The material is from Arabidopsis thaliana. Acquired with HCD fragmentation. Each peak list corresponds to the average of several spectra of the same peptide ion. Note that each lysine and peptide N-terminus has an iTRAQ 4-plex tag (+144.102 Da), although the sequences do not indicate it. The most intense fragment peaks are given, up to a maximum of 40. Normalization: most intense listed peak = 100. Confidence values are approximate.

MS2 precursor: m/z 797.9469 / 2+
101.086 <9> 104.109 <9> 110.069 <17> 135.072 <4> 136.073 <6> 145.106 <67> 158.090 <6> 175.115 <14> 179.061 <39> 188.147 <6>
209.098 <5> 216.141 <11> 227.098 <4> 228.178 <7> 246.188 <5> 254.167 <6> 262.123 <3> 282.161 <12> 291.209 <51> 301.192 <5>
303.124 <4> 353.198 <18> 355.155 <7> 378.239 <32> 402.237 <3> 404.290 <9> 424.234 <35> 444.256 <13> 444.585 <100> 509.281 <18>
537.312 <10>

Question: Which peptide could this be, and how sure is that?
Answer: HAALFTSTIMSK (99%)

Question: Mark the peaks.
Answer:
110.07 imm. H
145.11 whole tag
254.17 a1
282.16 b1
291.21 y1
353.20 b2
378.24 y2
424.23 b3
509.28 y3
537.31 b4

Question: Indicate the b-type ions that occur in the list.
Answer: b1, b2, b3 and b4.

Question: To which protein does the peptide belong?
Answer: Thiamine thiazole synthase, chloroplastic (THI1, Q38814), residues 161 to 172.

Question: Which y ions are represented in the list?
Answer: y1, y2 and y3.